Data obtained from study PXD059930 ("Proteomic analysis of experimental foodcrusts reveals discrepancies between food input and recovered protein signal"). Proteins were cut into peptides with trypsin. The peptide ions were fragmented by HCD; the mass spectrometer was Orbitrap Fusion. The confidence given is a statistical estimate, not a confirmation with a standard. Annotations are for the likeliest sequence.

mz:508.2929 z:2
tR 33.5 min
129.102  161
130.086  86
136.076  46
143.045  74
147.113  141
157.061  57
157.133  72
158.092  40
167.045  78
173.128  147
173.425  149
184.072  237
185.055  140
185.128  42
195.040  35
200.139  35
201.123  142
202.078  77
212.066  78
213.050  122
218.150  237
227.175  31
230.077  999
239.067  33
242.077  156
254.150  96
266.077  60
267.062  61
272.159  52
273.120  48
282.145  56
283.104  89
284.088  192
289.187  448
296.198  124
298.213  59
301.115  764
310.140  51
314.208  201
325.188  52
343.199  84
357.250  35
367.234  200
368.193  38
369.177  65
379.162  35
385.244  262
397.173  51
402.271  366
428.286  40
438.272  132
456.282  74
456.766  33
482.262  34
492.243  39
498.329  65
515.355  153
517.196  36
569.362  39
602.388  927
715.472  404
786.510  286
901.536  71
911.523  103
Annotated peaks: y1 (147.113); y2 (218.150); y3 (289.187); y4 (402.271); y5 (515.355); y6 (602.388); y7 (715.472); y8 (786.510); y9 (901.536); b2 (230.077); b3 (301.115); y1-H2O (129.102); y1-NH3 (130.086); y2-H2O (200.139); y2-NH3 (201.123); y3-NH3 (272.159); y4-NH3 (385.244); y5-NH3 (498.329); b2-H2O (212.066); b2-NH3 (213.050); b3-H2O (283.104); b3-NH3 (284.088); b4-NH3 (397.173); a3 (273.120); AI-CO internal (157.133); AI internal (185.128); II internal (227.175); ISI-H2O internal (296.198); IIA internal (298.213); ISI internal (314.208)
Match: NDAISIIAAK
Probability: 99%
Not ruled out: none found
Monoisotopic mass: 1014.5710 Da | Bond coverage: 9 of 9 | From protein: Nebulin isoform X1 (LOC100194727, A0ABM3DPL0) | Neutral mass: 1014.571 Da | Order not shown by the fragments: none